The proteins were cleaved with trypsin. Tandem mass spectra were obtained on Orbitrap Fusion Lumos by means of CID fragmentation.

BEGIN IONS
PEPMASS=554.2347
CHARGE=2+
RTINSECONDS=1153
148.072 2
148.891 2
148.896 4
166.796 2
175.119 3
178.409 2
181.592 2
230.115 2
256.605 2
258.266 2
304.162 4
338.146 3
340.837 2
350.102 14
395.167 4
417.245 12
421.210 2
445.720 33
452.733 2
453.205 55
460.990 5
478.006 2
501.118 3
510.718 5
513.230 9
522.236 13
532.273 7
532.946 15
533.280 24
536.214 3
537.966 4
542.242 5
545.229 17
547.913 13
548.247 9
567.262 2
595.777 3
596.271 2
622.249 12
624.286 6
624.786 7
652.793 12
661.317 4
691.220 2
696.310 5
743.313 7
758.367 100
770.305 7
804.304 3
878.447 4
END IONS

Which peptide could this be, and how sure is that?
SDM[Oxidation]PEDLER - 99%

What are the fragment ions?
| m/z | ion |
|---|---|
| 175.119 | y1 |
| 304.162 | y2 |
| 417.245 | y3 |
| 532.273 | y4 |
| 661.317 | y5 |
| 758.367 | y6 |
| 453.205 | y7 2+ |
| 510.718 | y8 2+ |
| 350.102 | b3 |
| 691.220 | b6 |
| 804.304 | b7 |
| 522.236 | p-CH4SO 2+ |
| 545.229 | p-H2O 2+ |

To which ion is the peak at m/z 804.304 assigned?
m/z 804.304 is labelled b7, which refers to the first 7 residues (SDMPEDL), charge 1+.

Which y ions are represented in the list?
y1, y2, y3, y4, y5, y6, y7 and y8.

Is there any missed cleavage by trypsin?
None were missed.

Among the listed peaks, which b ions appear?
b3, b6 and b7.